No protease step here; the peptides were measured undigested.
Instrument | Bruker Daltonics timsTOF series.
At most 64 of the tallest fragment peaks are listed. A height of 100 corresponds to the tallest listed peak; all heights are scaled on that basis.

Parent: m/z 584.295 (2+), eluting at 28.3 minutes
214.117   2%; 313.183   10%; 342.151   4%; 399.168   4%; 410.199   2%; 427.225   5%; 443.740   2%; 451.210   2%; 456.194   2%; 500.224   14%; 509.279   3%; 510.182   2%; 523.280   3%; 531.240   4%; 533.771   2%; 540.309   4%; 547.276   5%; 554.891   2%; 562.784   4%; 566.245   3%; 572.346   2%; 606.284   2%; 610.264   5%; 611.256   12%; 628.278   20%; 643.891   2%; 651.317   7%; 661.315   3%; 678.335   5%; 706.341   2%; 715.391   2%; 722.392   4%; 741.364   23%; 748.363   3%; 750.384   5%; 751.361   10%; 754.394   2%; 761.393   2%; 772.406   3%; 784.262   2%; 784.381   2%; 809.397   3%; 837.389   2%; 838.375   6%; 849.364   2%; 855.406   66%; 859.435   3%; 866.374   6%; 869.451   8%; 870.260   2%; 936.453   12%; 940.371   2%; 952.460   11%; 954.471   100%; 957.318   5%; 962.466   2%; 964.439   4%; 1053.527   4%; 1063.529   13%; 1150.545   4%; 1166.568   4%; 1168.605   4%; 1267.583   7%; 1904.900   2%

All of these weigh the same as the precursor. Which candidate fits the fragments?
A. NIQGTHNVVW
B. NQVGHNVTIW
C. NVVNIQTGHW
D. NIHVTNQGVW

Chosen: C (NVVNIQTGHW).

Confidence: 99%
Interpreted peaks:
ion	m/z
b2	214.12
b3	313.18
y2	342.15
y3	399.17
b4-NH3	410.20
b4	427.23
y4	500.22
b5-NH3	523.28
b5	540.31
y5-H2O	610.26
y5-NH3	611.26
y5	628.28
y6	741.36
b8-NH3	809.40
y7-H2O	837.39
y7-NH3	838.38
y7	855.41
y8-H2O	936.45
y8	954.47
y9	1053.53